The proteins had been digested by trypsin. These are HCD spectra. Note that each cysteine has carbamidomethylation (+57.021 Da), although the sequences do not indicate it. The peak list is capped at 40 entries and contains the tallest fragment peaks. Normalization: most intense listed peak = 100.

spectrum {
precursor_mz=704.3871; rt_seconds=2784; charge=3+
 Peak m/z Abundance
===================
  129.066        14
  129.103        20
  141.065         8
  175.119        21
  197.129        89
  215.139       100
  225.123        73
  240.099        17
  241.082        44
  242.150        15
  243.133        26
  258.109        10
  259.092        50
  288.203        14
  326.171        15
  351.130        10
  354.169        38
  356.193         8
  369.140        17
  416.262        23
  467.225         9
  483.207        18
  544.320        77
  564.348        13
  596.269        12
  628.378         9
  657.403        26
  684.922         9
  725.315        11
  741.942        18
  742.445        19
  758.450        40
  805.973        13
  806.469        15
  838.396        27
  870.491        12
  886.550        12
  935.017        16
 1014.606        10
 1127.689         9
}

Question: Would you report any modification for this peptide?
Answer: None to report.

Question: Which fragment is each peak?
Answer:
ion	m/z
y1+	175.119
y2+	288.203
y3+	416.262
y4+	544.320
y5+	657.403
y6+	758.450
y7+	886.550
y8+	1014.606
y9+	1127.689
y9++	564.348
y10++	628.378
y11++	684.922
y12++	741.942
y13++	805.973
y14++	870.491
y15++	935.017
b2+	243.133
b2-H2O+	225.123
b3-H2O+	354.169
b4-H2O+	483.207
b6-H2O+	725.315
b7-H2O+	838.396
a2+	215.139
internal EQ-H2O	240.099
internal EE-H2O	241.082
internal LQ	242.150
internal EQ	258.109
internal EE	259.092
internal QNL	356.193
y12++ M+1	742.445
y13++ M+1	806.469

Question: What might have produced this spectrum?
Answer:
1) ELEEQNLQLQKTLQQLR, confident

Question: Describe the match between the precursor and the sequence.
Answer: By calculation the m/z is 704.3867, which means an error of +0.6 ppm.